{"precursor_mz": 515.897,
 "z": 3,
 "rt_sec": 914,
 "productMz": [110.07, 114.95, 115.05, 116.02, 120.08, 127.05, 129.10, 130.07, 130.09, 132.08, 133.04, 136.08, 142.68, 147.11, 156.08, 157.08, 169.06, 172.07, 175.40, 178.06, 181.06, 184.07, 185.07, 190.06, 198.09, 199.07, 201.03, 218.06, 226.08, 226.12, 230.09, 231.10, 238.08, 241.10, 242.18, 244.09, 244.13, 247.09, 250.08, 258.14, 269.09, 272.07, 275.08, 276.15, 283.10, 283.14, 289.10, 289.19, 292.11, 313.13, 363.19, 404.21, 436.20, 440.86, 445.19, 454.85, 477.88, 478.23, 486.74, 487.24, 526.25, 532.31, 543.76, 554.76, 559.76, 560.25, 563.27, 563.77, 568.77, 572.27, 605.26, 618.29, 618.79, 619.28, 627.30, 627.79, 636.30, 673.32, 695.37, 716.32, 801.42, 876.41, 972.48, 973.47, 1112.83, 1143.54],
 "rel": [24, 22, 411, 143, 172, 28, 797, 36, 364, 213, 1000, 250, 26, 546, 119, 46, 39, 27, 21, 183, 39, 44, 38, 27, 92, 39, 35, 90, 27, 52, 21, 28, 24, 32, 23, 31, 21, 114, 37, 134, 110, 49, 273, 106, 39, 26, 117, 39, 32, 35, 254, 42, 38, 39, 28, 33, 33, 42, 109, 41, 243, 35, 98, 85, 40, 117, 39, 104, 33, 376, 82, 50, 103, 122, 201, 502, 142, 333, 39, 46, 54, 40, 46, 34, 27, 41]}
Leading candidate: GGC[+57.0215]QGNGNKFYSEK
Posterior probability: 0.99
Modifications: carbamidomethylation on C3
Molecular formula: C64H96N20O23S
Share of listed intensity explained: 71%
Backbone bonds with an ion: 11 of 13
Protein match: Protein AMBP (AMBP, P02760)
Species: Homo sapiens
Precursor neutral mass: 1544.669 Da
Peak identities:
imm. C(cam): 133.04
y1-H2O+: 129.10
y1+: 147.11
y11-NH3++: 627.79
b2+: 115.05
y10++: 572.27
y1-NH3+: 130.09
y5+: 673.32
b3+: 275.08
y3+: 363.19
imm. Y: 136.08
y4+: 526.25
y11-H2O++: 627.30
imm. F: 120.08
y11++: 636.30
y2-H2O+: 258.14
internal-C[+57.0215]Q: 289.10
a3+: 247.09
y8++: 486.74
y2+: 276.15
y10-NH3++: 563.77
y9++: 543.76
internal-GC[+57.0215]: 218.06
y6+: 801.42
y8+: 972.48
y12++: 716.32
y8-NH3++: 478.23
y10+: 1143.54
y10-H2O++: 563.27
y12+++: 477.88
internal-GN: 172.07
internal-GC[+57.0215]-CO: 190.06

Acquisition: Species sampled: Homo sapiens. Recorded for this sample: material: urine; clinical group: healthy; extract: protein fraction (ultrafiltration retentate, digested); fraction: fraction 6; method: LC-MS/MS, Q Exactive. Fragmentation used: HCD.